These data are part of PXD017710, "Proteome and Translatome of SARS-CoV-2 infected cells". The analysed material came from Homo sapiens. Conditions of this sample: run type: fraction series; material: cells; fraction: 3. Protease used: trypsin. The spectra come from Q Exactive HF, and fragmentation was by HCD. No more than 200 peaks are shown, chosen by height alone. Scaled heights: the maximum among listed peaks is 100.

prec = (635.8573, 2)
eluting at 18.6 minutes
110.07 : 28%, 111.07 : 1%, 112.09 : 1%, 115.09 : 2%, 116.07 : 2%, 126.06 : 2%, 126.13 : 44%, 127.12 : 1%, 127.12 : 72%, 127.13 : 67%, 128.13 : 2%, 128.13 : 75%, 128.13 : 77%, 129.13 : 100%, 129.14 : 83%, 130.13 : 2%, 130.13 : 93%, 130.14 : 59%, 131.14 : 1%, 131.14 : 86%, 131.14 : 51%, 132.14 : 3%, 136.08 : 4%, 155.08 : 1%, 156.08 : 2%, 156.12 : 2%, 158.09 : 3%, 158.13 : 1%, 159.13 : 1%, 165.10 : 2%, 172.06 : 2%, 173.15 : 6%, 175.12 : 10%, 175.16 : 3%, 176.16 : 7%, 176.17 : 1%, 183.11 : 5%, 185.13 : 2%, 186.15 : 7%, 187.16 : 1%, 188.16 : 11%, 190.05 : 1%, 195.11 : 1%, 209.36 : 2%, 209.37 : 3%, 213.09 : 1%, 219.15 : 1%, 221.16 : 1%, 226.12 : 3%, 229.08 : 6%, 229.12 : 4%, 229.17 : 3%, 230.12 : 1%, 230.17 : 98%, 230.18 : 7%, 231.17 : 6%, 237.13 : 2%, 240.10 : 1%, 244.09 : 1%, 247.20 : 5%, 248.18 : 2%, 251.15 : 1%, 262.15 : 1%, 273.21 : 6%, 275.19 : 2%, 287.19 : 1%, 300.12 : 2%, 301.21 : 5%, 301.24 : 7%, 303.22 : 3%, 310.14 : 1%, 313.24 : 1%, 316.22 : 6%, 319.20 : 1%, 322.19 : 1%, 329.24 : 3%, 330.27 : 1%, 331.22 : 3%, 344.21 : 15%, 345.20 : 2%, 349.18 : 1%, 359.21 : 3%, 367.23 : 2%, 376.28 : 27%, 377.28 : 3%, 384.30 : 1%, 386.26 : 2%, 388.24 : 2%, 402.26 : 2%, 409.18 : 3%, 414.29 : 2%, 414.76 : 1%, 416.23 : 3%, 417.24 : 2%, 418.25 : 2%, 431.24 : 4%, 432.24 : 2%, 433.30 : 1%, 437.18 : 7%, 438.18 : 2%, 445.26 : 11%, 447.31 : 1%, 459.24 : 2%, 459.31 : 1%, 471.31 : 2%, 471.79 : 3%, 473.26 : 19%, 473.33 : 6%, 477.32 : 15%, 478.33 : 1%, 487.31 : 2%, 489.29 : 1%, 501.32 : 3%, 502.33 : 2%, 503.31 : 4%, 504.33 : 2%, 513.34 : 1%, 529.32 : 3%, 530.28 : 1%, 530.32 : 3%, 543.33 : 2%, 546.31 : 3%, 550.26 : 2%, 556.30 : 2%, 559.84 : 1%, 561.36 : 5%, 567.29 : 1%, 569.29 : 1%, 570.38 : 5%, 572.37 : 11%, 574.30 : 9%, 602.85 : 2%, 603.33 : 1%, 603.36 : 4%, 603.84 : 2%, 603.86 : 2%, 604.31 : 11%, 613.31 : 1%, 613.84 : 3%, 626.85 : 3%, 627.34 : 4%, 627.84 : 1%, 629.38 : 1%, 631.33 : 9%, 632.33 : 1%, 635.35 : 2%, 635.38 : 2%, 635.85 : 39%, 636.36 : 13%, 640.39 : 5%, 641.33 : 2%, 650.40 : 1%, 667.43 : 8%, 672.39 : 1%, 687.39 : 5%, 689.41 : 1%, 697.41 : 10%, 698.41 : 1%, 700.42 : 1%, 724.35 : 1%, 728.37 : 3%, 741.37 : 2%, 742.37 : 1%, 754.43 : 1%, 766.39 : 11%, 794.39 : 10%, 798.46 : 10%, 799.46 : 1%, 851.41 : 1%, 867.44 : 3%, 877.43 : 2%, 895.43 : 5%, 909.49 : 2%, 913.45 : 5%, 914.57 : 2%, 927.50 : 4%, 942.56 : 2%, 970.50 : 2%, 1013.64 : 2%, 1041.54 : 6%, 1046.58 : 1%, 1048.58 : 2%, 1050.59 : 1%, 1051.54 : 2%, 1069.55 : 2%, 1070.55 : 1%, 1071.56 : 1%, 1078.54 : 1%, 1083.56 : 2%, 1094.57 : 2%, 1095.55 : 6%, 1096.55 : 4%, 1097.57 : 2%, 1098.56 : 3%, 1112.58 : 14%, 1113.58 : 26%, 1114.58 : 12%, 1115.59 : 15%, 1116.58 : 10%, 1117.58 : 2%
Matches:
1. [TMT6plex]-NETGYTK[TMT6plex]	99%
Formula: C50[13C]8H93N11[15N]2O18
Monoisotopic mass: 1269.6971 Da
Precursor mass error: +2.3 ppm
Matched intensity: 71%
Cleavages seen: 6 of 6
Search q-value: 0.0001
Protein match: E3 ubiquitin-protein ligase RBBP6 (RBBP6, Q7Z6E9)
Measured neutral mass: 1269.700 Da
Peak annotations:
* 129.13 = reporter ion
* 230.17 = whole tag
* 130.13 = reporter ion
* 131.14 = reporter ion
* 129.14 = reporter ion
* 128.13 = reporter ion
* 128.13 = reporter ion
* 127.12 = reporter ion
* 127.13 = reporter ion
* 130.14 = reporter ion
* 131.14 = reporter ion
* 126.13 = reporter ion
* 635.85 = parent(2+)
* 376.28 = y1
* 473.26 = b2
* 477.32 = y2
* 344.21 = b1
* 636.36 = parent(2+) 13C
* 445.26 = a2
* 766.39 = a5
* 798.46 = y5
* 697.41 = y4
* 794.39 = b5
* 631.33 = b4
* 574.30 = b3
* 316.22 = a1
* 231.17 = whole tag 13C
* 640.39 = y3
* 895.43 = b6
* 136.08 = imm(Y)
* 927.50 = y6
* 627.34 = parent-NH3(2+)
* 546.31 = a3
* 377.28 = y1 13C
* 132.14 = reporter ion 13C
* 867.44 = a6
* 626.85 = parent-H2O(2+)
* 877.43 = b6-H2O
* 130.13 = reporter ion
* 909.49 = y6-H2O
* 556.30 = b3-H2O
* 128.13 = reporter ion
* 632.33 = b4 13C
* 131.14 = reporter ion
* 603.33 = a4
* 127.12 = reporter ion
* 459.31 = y2-H2O
* 698.41 = y4 13C
* 613.31 = b4-H2O
* 627.84 = parent-NH3(2+) 13C
* 478.33 = y2 13C
* 799.46 = y5 13C